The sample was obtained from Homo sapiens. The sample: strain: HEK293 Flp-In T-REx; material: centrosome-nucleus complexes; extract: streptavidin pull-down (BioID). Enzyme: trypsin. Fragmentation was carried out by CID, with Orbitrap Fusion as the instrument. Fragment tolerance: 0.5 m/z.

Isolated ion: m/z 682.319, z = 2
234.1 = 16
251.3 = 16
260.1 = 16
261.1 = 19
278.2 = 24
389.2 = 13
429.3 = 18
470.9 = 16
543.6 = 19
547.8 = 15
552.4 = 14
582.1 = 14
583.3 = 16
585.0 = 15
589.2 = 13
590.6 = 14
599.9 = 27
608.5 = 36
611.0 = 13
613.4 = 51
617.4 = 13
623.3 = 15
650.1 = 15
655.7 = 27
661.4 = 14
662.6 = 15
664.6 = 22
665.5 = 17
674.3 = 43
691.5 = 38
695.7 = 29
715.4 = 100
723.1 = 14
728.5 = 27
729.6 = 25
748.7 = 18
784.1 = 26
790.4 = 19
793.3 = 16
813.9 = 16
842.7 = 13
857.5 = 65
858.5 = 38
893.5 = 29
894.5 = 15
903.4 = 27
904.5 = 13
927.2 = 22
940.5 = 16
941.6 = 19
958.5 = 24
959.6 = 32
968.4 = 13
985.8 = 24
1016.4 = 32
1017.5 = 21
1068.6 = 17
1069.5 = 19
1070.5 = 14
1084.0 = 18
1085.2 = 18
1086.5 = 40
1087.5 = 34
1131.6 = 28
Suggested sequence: IHVSYQETQQM (confidence 0.99)
Modifications: none; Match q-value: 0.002; Protein: Kinectin (KTN1, Q86UP2); Residues: 394-404; Protein's organism: Homo sapiens; Order taken from the database: I1-H2, V3-S4, Y5-Q6, Q10-M11
Peaks accounted for: 857.5: b7, 1086.5: b9, 858.5: b7 iso1, 1087.5: b9 iso1, 728.5: b6, 958.5: b8, 278.2: y2, 927.2: y7, 261.1: y2-NH3, 1069.5: b9-NH3, 941.6: b8-NH3, 1068.6: b9-H2O, 940.5: b8-H2O, 260.1: y2-H2O, 251.3: b2, 1070.5: b9-NH3 iso1, 389.2: y3-NH3